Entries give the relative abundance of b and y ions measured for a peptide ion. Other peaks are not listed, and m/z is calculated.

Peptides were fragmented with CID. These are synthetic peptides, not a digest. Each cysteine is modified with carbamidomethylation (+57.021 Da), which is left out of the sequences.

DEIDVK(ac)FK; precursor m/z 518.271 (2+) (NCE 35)
245.077 <63> "b2"
294.181 <10> "y2"
339.695 <2> "y5^2"
358.161 <21> "b3"
396.237 <9> "y6^2"
460.758 <2> "y7^2"
464.287 <23> "y3"
473.188 <8> "b4"
563.355 <12> "y4"
572.256 <12> "b5"
678.382 <84> "y5"
742.362 <9> "b6"
791.466 <100> "y6"
889.430 <8> "b7"

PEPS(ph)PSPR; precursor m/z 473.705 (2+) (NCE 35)
175.119 <10> "y1"
227.103 <46> "b2"
228.632 <4> "y4^2"
272.172 <31> "y2"
312.131 <8> "y5^2"
324.155 <2> "b3"
359.204 <17> "y3"
360.657 <44> "y6^2"
425.179 <76> "y7^2"
456.257 <47> "y4"
588.207 <10> "b5"
623.255 <9> "y5"
675.239 <4> "b6"
720.308 <100> "y6"
772.291 <4> "b7"

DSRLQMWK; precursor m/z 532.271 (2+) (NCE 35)
333.192 <5> "y2"
359.167 <1> "b3"
431.242 <1> "y6^2"
459.219 <1> "b7^2"
464.233 <4> "y3"
472.251 <1> "b4"
474.758 <100> "y7^2"
600.310 <6> "b5"
705.375 <2> "y5"
731.350 <17> "b6"
917.430 <16> "b7"

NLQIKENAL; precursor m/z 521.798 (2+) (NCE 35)
203.139 <5> "y2"
228.134 <32> "b2"
317.182 <1> "y3"
356.193 <41> "b3"
408.235 <11> "y7^2"
420.732 <4> "b7^2"
446.225 <3> "y4"
456.251 <91> "b8^2"
464.777 <18> "y8^2"
469.277 <47> "b4"
574.320 <44> "y5"
597.372 <2> "b5"
687.404 <71> "y6"
726.414 <4> "b6"
815.462 <100> "y7"
840.457 <10> "b7"
911.495 <22> "b8"

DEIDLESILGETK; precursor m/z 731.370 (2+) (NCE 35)
245.077 <23> "b2"
248.160 <22> "y2"
358.161 <17> "b3"
377.203 <16> "y3"
434.225 <100> "y4"
473.188 <24> "b4"
547.309 <66> "y5"
586.272 <32> "b5"
609.335 <26> "y11^2"
660.393 <21> "y6"
673.856 <2> "y12^2"
715.314 <51> "b6"
747.425 <93> "y7"
802.346 <13> "b7"
876.467 <87> "y8"
915.431 <25> "b8"
989.551 <33> "y9"
1028.515 <61> "b9"
1085.536 <23> "b10"
1104.578 <73> "y10"
1214.579 <24> "b11"
1217.662 <27> "y11"
1315.626 <10> "b12"

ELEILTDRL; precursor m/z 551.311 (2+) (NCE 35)
243.134 <9> "b2"
288.203 <3> "y2"
309.184 <1> "y5^2"
372.177 <12> "b3"
403.230 <25> "y3"
430.248 <7> "y7^2"
485.261 <100> "b4"
486.790 <20> "y8^2"
504.278 <80> "y4"
598.345 <16> "b5"
617.362 <76> "y5"
699.392 <6> "b6"
730.446 <17> "y6"
814.419 <1> "b7"
859.488 <18> "y7"
970.520 <13> "b8"

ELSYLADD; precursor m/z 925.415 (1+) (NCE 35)
320.109 <3> "y3"
330.166 <2> "b3"
433.193 <17> "y4"
493.229 <14> "b4"
596.256 <29> "y5"
606.313 <65> "b5"
677.350 <75> "b6"
683.288 <34> "y6"
792.377 <100> "b7"
796.372 <2> "y7"